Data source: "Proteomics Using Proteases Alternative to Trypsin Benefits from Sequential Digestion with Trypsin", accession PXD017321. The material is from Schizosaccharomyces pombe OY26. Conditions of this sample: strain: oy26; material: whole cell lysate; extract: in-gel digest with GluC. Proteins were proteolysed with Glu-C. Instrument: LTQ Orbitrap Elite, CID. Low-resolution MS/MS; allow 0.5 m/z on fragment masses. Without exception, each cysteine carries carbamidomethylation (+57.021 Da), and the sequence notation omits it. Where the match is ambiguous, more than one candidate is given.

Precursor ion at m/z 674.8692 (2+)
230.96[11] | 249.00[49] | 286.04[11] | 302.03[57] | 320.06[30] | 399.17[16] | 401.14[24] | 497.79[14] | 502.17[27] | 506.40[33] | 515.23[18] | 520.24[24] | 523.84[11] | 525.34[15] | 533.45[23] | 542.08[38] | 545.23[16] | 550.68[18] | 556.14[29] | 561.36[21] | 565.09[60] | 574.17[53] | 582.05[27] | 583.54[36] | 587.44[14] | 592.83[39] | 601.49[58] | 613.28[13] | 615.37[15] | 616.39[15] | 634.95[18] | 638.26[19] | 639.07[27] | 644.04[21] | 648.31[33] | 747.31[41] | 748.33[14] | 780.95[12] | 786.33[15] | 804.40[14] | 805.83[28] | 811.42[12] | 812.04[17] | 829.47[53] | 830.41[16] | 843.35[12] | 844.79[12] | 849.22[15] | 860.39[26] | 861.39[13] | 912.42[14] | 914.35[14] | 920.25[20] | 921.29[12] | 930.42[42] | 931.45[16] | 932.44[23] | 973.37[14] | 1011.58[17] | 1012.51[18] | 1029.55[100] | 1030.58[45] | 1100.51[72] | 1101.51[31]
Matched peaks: 249.00 [y2 +TE] | 320.06 [y3 +A] | 520.24 [y5 +TV] | 804.40 [y8 +NGL] | 932.44 [y9 +K] | 574.17 [y11++ +TL] | 545.23 [b5] | 829.47 [b8 +NGL] | 930.42 [b9 +T] | 1029.55 [b10 +V] | 1100.51 [b11 +A] | 601.49 [b12++ +T] | 302.03 [y3-H2O] | 401.14 [y4-H2O] | 502.17 [y5-H2O] | 786.33 [y8-H2O] | 286.04 [b3-H2O] | 399.17 [b4-H2O] | 811.42 [b8-H2O] | 912.42 [b9-H2O] | 1011.58 [b10-H2O] | 1012.51 [b10-NH3] | 830.41 [b8 iso1] | 931.45 [b9 iso1] | 1030.58 [b10 iso1] | 1101.51 [b11 iso1]
Rank 1: TTTLKNGLTVATE
Est. probability: 0.99
Modified residues: none; Precursor error: -0.5 ppm; Intensity explained: 51%; Bond coverage: 8 of 12; Taxon: Schizosaccharomyces pombe; Observed mass: 1347.724 Da